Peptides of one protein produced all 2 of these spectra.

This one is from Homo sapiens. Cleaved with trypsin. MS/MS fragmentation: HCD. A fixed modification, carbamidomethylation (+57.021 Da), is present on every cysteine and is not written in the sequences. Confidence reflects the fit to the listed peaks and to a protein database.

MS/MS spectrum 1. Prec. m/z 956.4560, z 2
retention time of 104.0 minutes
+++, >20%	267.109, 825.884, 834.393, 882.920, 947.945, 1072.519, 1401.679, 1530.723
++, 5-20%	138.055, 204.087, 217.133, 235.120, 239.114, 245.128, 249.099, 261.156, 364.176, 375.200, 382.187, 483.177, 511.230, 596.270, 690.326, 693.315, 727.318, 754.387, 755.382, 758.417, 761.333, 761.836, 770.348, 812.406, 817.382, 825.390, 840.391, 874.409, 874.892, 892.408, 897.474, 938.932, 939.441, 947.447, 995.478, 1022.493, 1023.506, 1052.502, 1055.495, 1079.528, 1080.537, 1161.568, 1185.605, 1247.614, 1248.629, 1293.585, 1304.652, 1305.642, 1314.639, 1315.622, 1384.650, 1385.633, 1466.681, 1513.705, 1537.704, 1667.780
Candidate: FPHESELPREWENNK (0.99)
Marked peaks:
a_2: 217.133
PH internal: 235.120
HE-28 internal: 239.114
b_2: 245.128
HE-18 internal: 249.099
y_2: 261.156
HE internal: 267.109
b_3-18: 364.176
y_3: 375.200
b_3: 382.187
b_4: 511.230
y_5: 690.326
b_13-18^2+: 817.382
y_13-18^2+: 825.390
y_13-17^2+: 825.884
y_13^2+: 834.393
b_7: 840.391
b_14-17^2+: 874.892
y_14^2+: 882.920
precursor-18^2+: 947.447
precursor-17^2+: 947.945
y_8-17: 1055.495
y_8: 1072.519
y_9: 1185.605
y_10: 1314.639
y_11-17: 1384.650
y_11: 1401.679
y_12-17: 1513.705
y_12: 1530.723
b_12: 1537.704
y_13: 1667.780

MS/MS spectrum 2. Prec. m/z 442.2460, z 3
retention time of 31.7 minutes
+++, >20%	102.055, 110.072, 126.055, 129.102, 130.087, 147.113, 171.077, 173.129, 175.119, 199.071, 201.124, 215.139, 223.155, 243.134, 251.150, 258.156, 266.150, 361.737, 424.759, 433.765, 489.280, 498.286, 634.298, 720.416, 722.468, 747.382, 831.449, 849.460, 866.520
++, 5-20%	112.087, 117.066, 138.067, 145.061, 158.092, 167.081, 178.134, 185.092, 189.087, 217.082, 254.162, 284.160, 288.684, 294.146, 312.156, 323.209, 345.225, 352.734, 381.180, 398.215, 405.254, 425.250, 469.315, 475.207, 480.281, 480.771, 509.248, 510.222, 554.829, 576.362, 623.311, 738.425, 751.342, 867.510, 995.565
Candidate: ESLEGSPRPPKK (0.99)
Marked peaks:
a_1: 102.055
Imm-R-17: 112.087
GS-28 internal: 117.066
y_1-18: 129.102
y_1-17: 130.087
GS internal: 145.061
y_1: 147.113
SP-18 internal: 167.081
SL-28 internal: 173.129
SP internal: 185.092
a_2: 189.087
b_2-18: 199.071
SL internal: 201.124
LE-28 internal: 215.139
b_2: 217.082
LE internal: 243.134
PR internal: 254.162
b_3-18: 312.156
PPK internal: 323.209
y_6^2+: 361.737
GSPR internal: 398.215
y_7^2+: 405.254
y_8-18^2+: 424.759
y_8-17^2+: 425.250
y_8^2+: 433.765
y_4: 469.315
y_9-18^2+: 489.280
y_9^2+: 498.286
y_10^2+: 554.829
PRPPK internal: 576.362
y_6: 722.468
y_8: 866.520
y_9: 995.565

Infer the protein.
Adipocyte enhancer-binding protein 1 (AEBP1, Q8IUX7).

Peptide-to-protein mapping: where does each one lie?
ESLEGSPRPPKK (108-119), FPHESELPREWENNK (880-894).

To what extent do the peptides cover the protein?
27 of 1158 amino acid residues (2%).